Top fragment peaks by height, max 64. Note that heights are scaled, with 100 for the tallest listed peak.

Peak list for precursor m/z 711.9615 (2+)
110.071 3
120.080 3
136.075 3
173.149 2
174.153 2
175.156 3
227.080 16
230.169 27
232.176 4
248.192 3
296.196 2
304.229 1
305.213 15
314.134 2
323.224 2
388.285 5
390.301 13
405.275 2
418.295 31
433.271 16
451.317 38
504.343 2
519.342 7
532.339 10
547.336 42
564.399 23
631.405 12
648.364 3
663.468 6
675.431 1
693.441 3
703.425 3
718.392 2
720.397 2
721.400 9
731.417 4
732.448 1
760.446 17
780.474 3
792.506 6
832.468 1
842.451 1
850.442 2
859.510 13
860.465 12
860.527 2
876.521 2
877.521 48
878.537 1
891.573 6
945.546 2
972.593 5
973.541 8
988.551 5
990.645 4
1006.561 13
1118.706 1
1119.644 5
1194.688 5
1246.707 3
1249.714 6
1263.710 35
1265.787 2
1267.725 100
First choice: (tmtpro)-QVVEVIK(tmtpro)
Confidence: moderate, 80%
Lower-ranked matches: (tmtpro)-QVVEVLK(tmtpro) [very low, 20%]
Leucine and isoleucine cannot be told apart here.
Measured neutral mass: 1421.908 Da
Annotated peaks (best match): 305.21 intact tag; 405.28 a1; 433.27 b1; 451.32 y1; 504.34 a2; 532.34 b2; 564.40 y2; 631.41 b3; 663.47 y3; 732.45 a4; 760.45 b4; 792.51 y4; 859.51 b5; 891.57 y5; 972.59 b6; 990.65 y6

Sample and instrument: Enzymatic digestion was performed using trypsin. Instrument: Orbitrap Exploris 480. Processing: isotope clusters collapsed and converted to charge 1; other peaks left as measured.